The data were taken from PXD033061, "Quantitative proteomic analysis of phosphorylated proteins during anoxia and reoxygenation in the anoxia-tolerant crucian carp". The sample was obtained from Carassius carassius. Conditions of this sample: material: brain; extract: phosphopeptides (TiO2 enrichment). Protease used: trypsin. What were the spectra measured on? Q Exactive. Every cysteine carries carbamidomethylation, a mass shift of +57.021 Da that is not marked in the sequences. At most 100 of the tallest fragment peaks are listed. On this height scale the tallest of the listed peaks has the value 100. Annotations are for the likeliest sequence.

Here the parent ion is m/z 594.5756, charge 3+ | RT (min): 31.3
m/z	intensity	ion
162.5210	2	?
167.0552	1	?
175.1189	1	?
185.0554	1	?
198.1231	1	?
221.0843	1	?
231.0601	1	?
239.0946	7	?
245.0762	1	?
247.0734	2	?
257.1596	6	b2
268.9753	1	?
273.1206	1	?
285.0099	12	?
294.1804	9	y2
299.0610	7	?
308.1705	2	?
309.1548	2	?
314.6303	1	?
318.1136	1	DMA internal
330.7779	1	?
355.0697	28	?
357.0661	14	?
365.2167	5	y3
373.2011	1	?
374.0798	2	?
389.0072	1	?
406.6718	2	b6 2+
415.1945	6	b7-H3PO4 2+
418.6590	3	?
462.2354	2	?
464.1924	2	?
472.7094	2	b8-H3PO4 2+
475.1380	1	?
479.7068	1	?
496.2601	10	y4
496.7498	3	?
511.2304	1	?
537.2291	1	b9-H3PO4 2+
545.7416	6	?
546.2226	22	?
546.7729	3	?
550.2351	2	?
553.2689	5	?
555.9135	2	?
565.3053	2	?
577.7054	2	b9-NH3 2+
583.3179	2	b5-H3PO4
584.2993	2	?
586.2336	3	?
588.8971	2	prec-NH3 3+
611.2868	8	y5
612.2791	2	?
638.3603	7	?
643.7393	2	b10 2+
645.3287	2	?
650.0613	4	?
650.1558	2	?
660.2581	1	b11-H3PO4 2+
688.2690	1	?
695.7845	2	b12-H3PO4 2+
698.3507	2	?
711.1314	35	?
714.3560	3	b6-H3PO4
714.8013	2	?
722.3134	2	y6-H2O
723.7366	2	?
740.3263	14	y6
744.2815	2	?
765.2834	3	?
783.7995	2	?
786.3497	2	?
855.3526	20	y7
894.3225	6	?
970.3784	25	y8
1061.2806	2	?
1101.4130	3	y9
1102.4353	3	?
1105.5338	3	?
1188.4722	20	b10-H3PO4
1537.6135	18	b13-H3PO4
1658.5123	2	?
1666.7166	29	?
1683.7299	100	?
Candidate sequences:
1. KQS(ph)KEMDDEDMAFK (very high, 99%)
Modifications: phosphorylation on S3
Calculated monoisotopic mass: 1780.7049 Da
Error: +0.0 ppm
Share of listed intensity explained: 32%
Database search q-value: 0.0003
Precursor neutral mass: 1780.705 Da
Order not fixed by the main ion series: K1-Q2, S3-E5, F13-K14